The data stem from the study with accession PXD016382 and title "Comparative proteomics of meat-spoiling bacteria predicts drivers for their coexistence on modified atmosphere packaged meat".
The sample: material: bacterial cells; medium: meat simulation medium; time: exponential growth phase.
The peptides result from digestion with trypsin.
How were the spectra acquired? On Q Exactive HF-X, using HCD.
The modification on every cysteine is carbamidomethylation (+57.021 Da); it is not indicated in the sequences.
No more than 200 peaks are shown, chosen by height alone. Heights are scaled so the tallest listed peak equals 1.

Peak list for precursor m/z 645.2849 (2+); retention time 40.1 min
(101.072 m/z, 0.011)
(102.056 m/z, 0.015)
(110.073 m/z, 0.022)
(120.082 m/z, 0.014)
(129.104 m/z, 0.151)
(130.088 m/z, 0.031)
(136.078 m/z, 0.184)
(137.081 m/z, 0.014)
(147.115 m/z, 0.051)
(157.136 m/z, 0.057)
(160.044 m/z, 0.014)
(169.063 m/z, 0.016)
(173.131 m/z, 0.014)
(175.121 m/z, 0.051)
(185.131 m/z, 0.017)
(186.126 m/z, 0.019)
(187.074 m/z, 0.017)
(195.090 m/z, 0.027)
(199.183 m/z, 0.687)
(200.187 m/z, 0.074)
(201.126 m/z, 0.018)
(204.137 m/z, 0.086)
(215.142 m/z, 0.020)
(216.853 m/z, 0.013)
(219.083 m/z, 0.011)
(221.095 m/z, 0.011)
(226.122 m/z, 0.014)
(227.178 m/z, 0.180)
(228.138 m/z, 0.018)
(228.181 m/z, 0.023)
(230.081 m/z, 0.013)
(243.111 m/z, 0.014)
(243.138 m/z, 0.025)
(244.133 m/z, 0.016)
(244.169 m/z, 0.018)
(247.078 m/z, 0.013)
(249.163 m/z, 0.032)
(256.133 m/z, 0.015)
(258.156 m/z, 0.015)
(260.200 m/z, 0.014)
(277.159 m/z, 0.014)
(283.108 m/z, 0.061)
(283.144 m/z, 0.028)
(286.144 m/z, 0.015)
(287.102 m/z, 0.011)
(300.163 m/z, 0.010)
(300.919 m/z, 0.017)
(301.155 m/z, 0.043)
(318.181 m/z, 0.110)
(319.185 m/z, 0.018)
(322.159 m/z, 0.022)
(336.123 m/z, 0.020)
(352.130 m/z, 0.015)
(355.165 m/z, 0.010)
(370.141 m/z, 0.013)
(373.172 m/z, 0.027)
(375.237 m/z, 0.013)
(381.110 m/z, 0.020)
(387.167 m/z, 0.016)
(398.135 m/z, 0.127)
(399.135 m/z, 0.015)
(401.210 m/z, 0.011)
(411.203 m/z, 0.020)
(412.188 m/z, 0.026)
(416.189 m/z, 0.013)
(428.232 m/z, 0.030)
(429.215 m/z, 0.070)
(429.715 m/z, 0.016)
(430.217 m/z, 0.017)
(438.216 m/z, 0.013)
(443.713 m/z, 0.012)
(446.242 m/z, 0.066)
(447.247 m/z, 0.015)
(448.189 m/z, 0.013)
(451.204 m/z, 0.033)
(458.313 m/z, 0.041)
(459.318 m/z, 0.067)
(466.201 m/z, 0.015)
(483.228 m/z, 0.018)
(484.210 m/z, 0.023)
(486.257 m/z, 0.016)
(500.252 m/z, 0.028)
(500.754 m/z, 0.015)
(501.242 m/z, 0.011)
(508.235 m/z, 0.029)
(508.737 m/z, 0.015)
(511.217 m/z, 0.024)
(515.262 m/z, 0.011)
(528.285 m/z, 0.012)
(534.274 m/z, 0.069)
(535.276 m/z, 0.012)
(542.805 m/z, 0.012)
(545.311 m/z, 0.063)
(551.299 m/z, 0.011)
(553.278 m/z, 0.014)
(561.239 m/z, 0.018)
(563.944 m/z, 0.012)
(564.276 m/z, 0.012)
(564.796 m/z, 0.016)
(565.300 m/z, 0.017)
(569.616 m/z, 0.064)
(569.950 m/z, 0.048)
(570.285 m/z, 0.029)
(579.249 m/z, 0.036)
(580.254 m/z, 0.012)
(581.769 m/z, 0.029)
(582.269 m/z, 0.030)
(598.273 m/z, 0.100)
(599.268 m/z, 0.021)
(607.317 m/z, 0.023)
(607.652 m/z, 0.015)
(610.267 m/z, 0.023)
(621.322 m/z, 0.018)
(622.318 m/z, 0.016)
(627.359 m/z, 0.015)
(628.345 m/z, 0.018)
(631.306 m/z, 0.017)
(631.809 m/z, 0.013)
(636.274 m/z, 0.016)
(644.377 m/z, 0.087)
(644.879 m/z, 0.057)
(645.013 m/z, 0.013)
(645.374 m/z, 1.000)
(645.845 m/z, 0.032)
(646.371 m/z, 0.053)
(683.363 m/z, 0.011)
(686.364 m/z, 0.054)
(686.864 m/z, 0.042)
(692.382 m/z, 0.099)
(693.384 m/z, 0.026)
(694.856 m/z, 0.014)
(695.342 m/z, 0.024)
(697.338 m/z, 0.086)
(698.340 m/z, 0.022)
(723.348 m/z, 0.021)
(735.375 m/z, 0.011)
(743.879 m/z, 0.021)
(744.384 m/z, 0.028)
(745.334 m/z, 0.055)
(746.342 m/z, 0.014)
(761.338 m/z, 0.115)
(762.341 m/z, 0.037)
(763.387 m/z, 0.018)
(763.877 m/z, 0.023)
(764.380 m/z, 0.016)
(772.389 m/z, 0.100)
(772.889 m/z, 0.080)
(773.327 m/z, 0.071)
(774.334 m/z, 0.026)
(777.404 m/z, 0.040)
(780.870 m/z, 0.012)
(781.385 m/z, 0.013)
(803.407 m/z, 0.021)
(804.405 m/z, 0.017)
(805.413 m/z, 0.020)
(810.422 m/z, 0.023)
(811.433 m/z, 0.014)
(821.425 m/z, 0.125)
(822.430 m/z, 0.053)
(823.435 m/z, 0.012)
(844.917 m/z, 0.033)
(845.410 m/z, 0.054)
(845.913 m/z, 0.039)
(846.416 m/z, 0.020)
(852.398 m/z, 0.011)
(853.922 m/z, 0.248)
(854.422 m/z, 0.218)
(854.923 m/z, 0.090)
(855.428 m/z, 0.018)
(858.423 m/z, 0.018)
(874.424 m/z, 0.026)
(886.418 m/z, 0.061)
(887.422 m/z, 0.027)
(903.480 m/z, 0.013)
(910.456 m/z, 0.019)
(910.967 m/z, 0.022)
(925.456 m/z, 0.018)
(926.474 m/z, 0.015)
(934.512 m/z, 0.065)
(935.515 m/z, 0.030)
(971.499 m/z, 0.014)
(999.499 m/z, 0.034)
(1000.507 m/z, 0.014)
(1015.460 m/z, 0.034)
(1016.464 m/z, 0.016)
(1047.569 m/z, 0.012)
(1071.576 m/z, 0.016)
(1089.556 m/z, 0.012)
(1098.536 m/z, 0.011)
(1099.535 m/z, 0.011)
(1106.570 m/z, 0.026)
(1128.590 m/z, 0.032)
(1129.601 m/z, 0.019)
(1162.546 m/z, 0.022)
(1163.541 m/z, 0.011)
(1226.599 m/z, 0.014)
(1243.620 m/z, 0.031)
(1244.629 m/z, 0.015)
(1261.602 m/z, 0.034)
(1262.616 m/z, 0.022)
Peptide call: EGNDLYFEM(+15.99)R, 99%
Formula: C55H80N14O20S
Theoretical neutral mass: 1288.5394 Da
Bond coverage: 7 of 9
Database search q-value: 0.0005
From protein: ATP synthase subunit beta (atpD, A0AAW8R8P2)
Annotated peaks:
* 136.078 = immonium Y
* 398.135 = b4-H2O+
* 761.338 = y5+
* 598.273 = y4+
* 697.338 = y5-CH4SO+
* 534.274 = y4-CH4SO+
* 283.108 = b3-H2O+
* 175.121 = y1+
* 762.341 = y5+ isotope
* 451.204 = y3+
* 874.424 = y6+
* 511.217 = b5-H2O+
* 810.422 = y6-CH4SO+
* 322.159 = y2+
* 698.340 = y5-CH4SO+ isotope
* 925.456 = y7-CH4SO+
* 187.074 = b2+
* 169.063 = b2-H2O+
* 636.274 = precursor-H2O++
* 102.056 = a1+
* 399.135 = b4-H2O+ isotope
* 811.433 = y6-CH4SO+ isotope
* 137.081 = immonium Y isotope
* 120.082 = immonium F
* 535.276 = y4-CH4SO+ isotope
Further peaks fit a co-eluting peptide: LIYGDKDGHIEFVQNGK, charge 3, m/z 645.01; its peaks: y1+ 147.115, y2+ 204.137, b2+ 227.178, y3+ 318.181, y4+ 446.242, y5+ 545.311, y6+ 692.382, y7+ 821.425, y8+ 934.512, b9+ 999.499, y9+ 1071.576, y10+ 1128.590, y11+ 1243.620